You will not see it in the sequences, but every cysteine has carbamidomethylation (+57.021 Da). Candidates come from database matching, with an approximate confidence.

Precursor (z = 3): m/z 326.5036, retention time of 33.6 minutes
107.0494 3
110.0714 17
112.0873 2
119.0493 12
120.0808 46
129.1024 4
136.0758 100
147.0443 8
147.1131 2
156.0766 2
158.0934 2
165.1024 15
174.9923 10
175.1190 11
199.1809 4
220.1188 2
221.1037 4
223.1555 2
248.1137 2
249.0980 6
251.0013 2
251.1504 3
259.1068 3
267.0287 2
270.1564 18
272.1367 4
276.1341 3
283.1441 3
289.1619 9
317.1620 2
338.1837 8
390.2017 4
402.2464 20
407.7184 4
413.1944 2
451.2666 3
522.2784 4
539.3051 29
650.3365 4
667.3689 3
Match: YFQHLNR
Certainty: 99%
PTMs: none; Error: +1.1 ppm; Bond coverage: 6 of 6; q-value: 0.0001; Precursor neutral mass: 976.489 Da; Residues whose order the peaks leave open: none
Labelled peaks: 110.0714 -> Imm-H, 112.0873 -> Imm-R-NH3, 120.0808 -> Imm-F, 136.0758 -> Imm-Y, 158.0934 -> y1-NH3, 175.1190 -> y1, 223.1555 -> int. HL-CO, 251.1504 -> int. HL, 270.1564 -> y4++, 272.1367 -> y2-NH3, 276.1341 -> int. FQ, 283.1441 -> a2, 289.1619 -> y2, 402.2464 -> y3, 407.7184 -> y6++, 413.1944 -> int. FQH, 522.2784 -> y4-NH3, 539.3051 -> y4, 650.3365 -> y5-NH3, 667.3689 -> y5

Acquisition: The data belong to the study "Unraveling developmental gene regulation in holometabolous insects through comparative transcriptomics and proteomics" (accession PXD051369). Source species: Bombyx mori. Experimental condition: material: whole animal; time: egg, freshly laid (white); stage: egg. Proteins were subjected to digestion with trypsin. The instrument in this experiment was Orbitrap Exploris 480; ions were fragmented by HCD.